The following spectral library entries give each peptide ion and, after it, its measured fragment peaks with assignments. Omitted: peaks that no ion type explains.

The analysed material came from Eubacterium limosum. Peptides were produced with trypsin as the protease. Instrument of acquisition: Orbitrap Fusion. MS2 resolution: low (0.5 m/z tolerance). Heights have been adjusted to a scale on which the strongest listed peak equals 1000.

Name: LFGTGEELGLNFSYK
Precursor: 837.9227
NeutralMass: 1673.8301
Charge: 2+
|No.|Ion m/z|Relative intensity|ion|
|:-:|:-:|:-:|:-:|
|1|828.60|1000|y7|
|2|941.61|414|y8|
|3|658.38|408|y5|
|4|707.99|361|y13++|
|5|1256.71|353|y11|
|6|1070.62|330|y9|
|7|1414.76|272|y13|
|8|771.46|205|y6|
|9|544.32|192|y4|
|10|716.38|182|b7-H2O|
|11|781.68|163|y14++|
|12|1257.73|161|y11 isotope|
|13|999.55|152|b10-H2O|
|14|397.23|147|y3|
|15|1415.71|147|y13 isotope|
|16|811.47|146|y7-NH3|
|17|587.31|144|b6-H2O|
|18|942.60|131|y8 isotope|
|19|1199.69|128|y10|
|20|1071.58|128|y9 isotope|
|21|772.55|124|y6 isotope|
|22|1017.57|115|b10|
|23|734.37|102|b7|
|24|1278.75|91|b12|
|25|659.35|89|y5 isotope|
|26|1131.61|79|b11|
|27|886.52|78|b9-H2O|
|28|1357.75|72|y12|
|29|1000.55|64|b10-H2O isotope|
|30|1018.58|63|b10 isotope|
|31|847.46|62|b8|
|32|812.29|57|y7-NH3 isotope|
|33|1260.67|56|b12-H2O|
|34|419.35|55|b4|
|35|1200.65|53|y10 isotope|
|36|904.55|49|b9|
|37|1365.74|46|b13|
|38|605.32|46|b6|
|39|1279.73|46|b12 isotope|
|40|1114.66|45|b11-NH3|
|41|545.29|42|y4 isotope|
|42|401.35|40|b4-H2O|
|43|1528.78|40|b14|
|44|1510.81|40|b14-H2O|
|45|1113.58|40|b11-H2O|
|46|679.48|39|y12++|
|47|310.26|39|y2|
How sure: high, 99%

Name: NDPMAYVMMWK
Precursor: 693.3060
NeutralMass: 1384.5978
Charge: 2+
|No.|Ion m/z|Relative intensity|ion|
|:-:|:-:|:-:|:-:|
|1|578.97|1000|y9++|
|2|1156.58|359|y9|
|3|1157.56|211|y9 isotope|
|4|857.41|151|y6|
|5|529.20|85|b5|
|6|595.29|84|y4|
|7|684.41|82|p-H2O++|
|8|928.47|73|y7|
|9|791.43|69|b7|
|10|464.22|53|y3|
|11|636.40|50|y10++|
|12|230.00|50|b2|
|13|858.41|49|y6 isotope|
|14|1239.56|45|b10|
|15|922.42|40|b8|
|16|1053.51|39|b9|
|17|929.53|34|y7 isotope|
|18|333.26|33|y2|
|19|512.23|27|b5-NH3|
|20|596.32|22|y4 isotope|
|21|1240.50|21|b10 isotope|
|22|792.39|19|b7 isotope|
|23|441.15|19|b4-NH3|
How sure: high, 99%

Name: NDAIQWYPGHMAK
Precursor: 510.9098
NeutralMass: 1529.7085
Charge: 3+
|No.|Ion m/z|Relative intensity|ion|
|:-:|:-:|:-:|:-:|
|1|651.57|1000|y11++|
|2|616.04|467|y10++|
|3|559.52|410|y9++|
|4|709.14|272|y12++|
|5|640.40|222|y6|
|6|485.78|190|b8-H2O++|
|7|495.48|161|y8++|
|8|505.33|156|p-H2O+++|
|9|230.13|148|b2|
|10|446.45|139|b7++|
|11|320.83|134|y6++|
|12|402.34|133|y7++|
|13|301.13|128|b3|
|14|641.42|102|y6 isotope|
|15|728.38|75|b6|
|16|414.27|73|b4|
|17|283.15|45|b3-H2O|
|18|397.20|42|b4-NH3|
How sure: high, 99%

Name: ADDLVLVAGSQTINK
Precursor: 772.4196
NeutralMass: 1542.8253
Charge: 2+
|No.|Ion m/z|Relative intensity|ion|
|:-:|:-:|:-:|:-:|
|1|747.49|1000|y7|
|2|923.53|970|b10-H2O|
|3|763.25|847|p-H2O++|
|4|1283.76|774|b13|
|5|797.49|580|b8|
|6|726.46|541|b7|
|7|818.48|541|y8|
|8|475.28|362|y4|
|9|261.21|278|y2|
|10|690.45|266|y6|
|11|1030.69|260|y10|
|12|1265.76|232|b13-H2O|
|13|854.52|205|b9|
|14|917.58|199|y9|
|15|1170.62|199|b12|
|16|727.58|196|b7 isotope|
|17|798.40|194|b8 isotope|
|18|1069.68|190|b11|
|19|819.57|180|y8 isotope|
|20|603.51|153|y5|
|21|374.23|152|y3 or y7++|
How sure: high, 99%

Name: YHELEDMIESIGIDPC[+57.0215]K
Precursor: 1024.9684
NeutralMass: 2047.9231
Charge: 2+
|No.|Ion m/z|Relative intensity|ion|
|:-:|:-:|:-:|:-:|
|1|1645.76|1000|b14|
|2|689.41|892|y6|
|3|1646.87|770|b14 isotope|
|4|404.21|731|y3|
|5|1160.65|633|b9|
|6|1748.86|625|y15|
|7|1377.74|602|y12|
|8|1749.89|572|y15 isotope|
|9|1360.72|569|b11|
|10|1530.86|446|b13|
|11|1531.88|430|b13 isotope|
|12|519.26|417|y4|
|13|1361.64|407|b11 isotope|
|14|787.43|353|b6|
|15|889.58|327|y8|
|16|918.44|326|b7|
|17|1262.73|318|y11|
|18|1131.69|317|y10|
|19|672.49|307|b5|
|20|1619.91|301|y14|
|21|1506.76|272|y13|
|22|1263.72|263|y11 isotope|
|23|919.40|244|b7 isotope|
|24|430.20|226|b3|
|25|943.58|202|y16++|
|26|890.67|185|y8 isotope|
|27|1161.68|165|b9 isotope|
|28|1378.63|163|y12 isotope|
How sure: high, 99%

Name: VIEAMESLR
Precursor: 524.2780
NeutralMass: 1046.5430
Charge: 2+
|No.|Ion m/z|Relative intensity|ion|
|:-:|:-:|:-:|:-:|
|1|835.47|1000|y7|
|2|515.08|727|p-H2O++|
|3|836.48|403|y7 isotope|
|4|213.17|274|b2|
|5|706.41|273|y6|
|6|185.15|239|a2|
|7|504.35|192|y4|
|8|635.38|172|y5|
|9|375.29|132|y3|
|10|413.29|106|b4|
|11|342.25|104|b3|
|12|707.35|101|y6 isotope|
|13|544.31|72|b5|
|14|673.36|64|b6|
|15|418.36|60|y7++|
|16|636.35|52|y5 isotope|
|17|288.24|44|y2|
|18|505.33|30|y4 isotope|
|19|175.13|28|y1|
|20|376.22|27|y3 isotope|
|21|760.42|25|b7|
|22|414.28|25|b4 isotope|
|23|873.52|21|b8|
|24|674.38|19|b6 isotope|
|25|545.39|18|b5 isotope|
How sure: high, 99%